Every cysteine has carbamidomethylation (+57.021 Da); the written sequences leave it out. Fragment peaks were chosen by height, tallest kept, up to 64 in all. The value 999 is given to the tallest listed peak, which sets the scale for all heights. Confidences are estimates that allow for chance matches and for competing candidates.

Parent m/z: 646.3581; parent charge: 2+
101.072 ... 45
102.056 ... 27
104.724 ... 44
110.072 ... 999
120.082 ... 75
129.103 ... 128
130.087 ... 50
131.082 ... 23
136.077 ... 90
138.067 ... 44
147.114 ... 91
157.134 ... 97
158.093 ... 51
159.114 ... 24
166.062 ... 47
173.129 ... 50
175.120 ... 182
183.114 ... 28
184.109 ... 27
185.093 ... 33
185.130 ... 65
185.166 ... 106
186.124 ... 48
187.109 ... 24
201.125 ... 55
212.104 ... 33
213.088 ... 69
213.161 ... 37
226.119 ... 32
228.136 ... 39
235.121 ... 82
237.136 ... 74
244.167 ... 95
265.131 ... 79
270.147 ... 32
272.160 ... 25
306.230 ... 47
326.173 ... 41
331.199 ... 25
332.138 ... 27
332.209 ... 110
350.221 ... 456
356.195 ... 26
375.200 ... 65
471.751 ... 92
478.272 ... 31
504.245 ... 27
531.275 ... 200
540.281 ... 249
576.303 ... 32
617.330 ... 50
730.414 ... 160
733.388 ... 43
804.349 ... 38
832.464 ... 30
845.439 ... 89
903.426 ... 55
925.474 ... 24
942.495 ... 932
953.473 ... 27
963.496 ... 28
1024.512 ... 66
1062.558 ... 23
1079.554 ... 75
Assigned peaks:
| m/z | ion |
|---|---|
| 175.12 | y1 +R |
| 375.20 | y3 +AE |
| 504.25 | y4 +E |
| 617.33 | y5 +L |
| 730.41 | y6 +I |
| 845.44 | y7 +D |
| 942.50 | y8 +P |
| 471.75 | y8^2+ |
| 1079.55 | y9 +H |
| 540.28 | y9^2+ |
| 213.16 | b2 +IV |
| 350.22 | b3 +H |
| 158.09 | y1-NH3 |
| 925.47 | y8-NH3 |
| 531.28 | y9-H2O^2+ |
| 332.21 | b3-H2O |
| 185.17 | a2 |
| 185.09 | PD-CO internal |
| 213.09 | PD internal |
| 235.12 | HP internal |
| 237.14 | VH internal |
| 326.17 | PDI internal |
| 102.06 | Imm-E |
| 110.07 | Imm-H |
Interpretation: IVHPDILEAER
How sure: almost certain
Not ruled out: none in contention
Modifications: none
Molecular formula: C57H94N16O18
Monoisotopic mass: 1290.6932 Da
Mass error: +6.5 ppm
Share of listed intensity explained: 69%
Bonds covered: 8 of 10
Protein's organism: Candida albicans
Neutral mass: 1290.702 Da
Residues the ladder does not order: I1-V2, A9-E10

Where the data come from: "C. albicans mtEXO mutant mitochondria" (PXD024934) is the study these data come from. The sample was prepared from Candida albicans. Sample details: material: isolated mitochondria; extract: FASP trypsin digest. Digested with trypsin. For these measurements the instrument was LTQ Orbitrap Elite and fragmentation was done by HCD.